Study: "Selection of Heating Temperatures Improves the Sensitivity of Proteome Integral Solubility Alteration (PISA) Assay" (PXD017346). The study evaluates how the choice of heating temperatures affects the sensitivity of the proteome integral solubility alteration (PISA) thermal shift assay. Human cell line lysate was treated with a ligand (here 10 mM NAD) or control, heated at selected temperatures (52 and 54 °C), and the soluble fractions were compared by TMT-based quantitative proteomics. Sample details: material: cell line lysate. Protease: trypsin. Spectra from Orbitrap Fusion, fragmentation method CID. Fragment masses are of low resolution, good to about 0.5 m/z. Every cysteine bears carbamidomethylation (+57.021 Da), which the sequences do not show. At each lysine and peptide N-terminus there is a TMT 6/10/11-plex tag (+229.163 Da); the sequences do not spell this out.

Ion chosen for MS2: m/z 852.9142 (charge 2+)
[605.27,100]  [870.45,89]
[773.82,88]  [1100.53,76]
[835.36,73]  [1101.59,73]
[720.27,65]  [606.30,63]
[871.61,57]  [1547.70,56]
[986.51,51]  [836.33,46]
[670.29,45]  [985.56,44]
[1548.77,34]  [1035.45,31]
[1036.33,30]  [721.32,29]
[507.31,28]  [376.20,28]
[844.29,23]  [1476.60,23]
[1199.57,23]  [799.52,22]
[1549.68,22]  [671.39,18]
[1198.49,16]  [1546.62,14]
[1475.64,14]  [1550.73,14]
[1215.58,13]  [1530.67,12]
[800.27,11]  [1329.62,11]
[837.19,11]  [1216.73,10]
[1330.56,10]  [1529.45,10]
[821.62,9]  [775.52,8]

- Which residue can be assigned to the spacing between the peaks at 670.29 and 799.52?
  With a residue mass of 129.04, glutamate (E) matches the gap of 129.23.

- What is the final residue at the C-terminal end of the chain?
  Lysine [K].

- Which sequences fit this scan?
  PYDDDAEYMK
Est. probability: 0.99
Also possible: n/a

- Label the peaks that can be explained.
  376.20	y(1)
507.31	y(2)
605.27	b(3)
670.29	y(3)
671.39	y(3) 13C
720.27	b(4)
721.32	b(4) 13C
799.52	y(4)
835.36	b(5)
836.33	b(5) 13C
870.45	y(5)
871.61	y(5) 13C
985.56	y(6)
1035.45	b(7)
1100.53	y(7)
1198.49	b(8)
1215.58	y(8)
1216.73	y(8) 13C
1329.62	b(9)
1330.56	b(9) 13C

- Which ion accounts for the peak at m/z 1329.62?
  The peak at m/z 1329.62 belongs to b(9), i.e. the first 9 residues (PYDDDAEYM), charge 1+.

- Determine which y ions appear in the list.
  y1, y2, y3, y4, y5, y6, y7 and y8.

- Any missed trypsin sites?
  There are none.

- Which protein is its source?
  Protein flightless-1 homolog (FLII, Q13045), residues 1153 to 1162.